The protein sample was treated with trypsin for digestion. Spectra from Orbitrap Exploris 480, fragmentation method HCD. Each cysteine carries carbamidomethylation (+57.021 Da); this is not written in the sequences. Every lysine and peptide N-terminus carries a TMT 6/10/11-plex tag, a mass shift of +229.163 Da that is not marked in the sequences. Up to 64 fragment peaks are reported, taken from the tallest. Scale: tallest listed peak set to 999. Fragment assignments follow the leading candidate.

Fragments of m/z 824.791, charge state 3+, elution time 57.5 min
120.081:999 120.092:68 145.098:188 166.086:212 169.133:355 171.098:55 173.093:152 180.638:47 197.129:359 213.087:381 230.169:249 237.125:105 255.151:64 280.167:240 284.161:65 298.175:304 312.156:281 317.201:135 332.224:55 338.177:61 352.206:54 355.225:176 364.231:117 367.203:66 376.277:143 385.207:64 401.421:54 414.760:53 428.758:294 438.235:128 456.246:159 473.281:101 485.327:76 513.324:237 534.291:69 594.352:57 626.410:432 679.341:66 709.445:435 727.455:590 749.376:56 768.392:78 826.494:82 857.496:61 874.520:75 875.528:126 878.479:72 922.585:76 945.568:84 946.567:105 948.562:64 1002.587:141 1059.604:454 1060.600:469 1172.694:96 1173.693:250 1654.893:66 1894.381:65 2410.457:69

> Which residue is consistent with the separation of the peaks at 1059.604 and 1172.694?
The gap comes to 113.090. The residue that fits is leucine or isoleucine (L/I), residue mass 113.084.

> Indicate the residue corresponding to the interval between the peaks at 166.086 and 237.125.
The residue mass of alanine (A) is 71.037, which matches the gap of 71.039.

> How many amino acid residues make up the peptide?
Peptide length = 23 residues.

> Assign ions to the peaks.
{"y1": 166.09, "y2": 237.13, "y3": 338.18, "y5": 534.29, "b1": 317.20, "b3": 513.32, "b4": 626.41, "b5": 727.46, "b6": 874.52, "b7": 945.57, "b8": 1002.59, "b9": 1059.60, "b10": 1172.69, "b5-18": 709.45, "a3": 485.33, "int(TA-28)": 145.10, "int(PV-28)": 169.13, "int(TA)": 173.09, "int(PV)": 197.13, "int(PD)": 213.09, "int(PVT-18)": 280.17, "int(PVT)": 298.18, "int(PDV)": 312.16, "int(PVTS)": 385.21, "int(PVTSA)": 456.25, "immonium F": 120.08, "whole tag": 230.17, "b9 M+1": 1060.60}

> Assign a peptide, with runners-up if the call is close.
SPVLTFAGGLPDVPVTSAPVTAF
ID confidence: 0.99

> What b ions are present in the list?
b1, b3, b4, b5, b6, b7, b8, b9 and b10.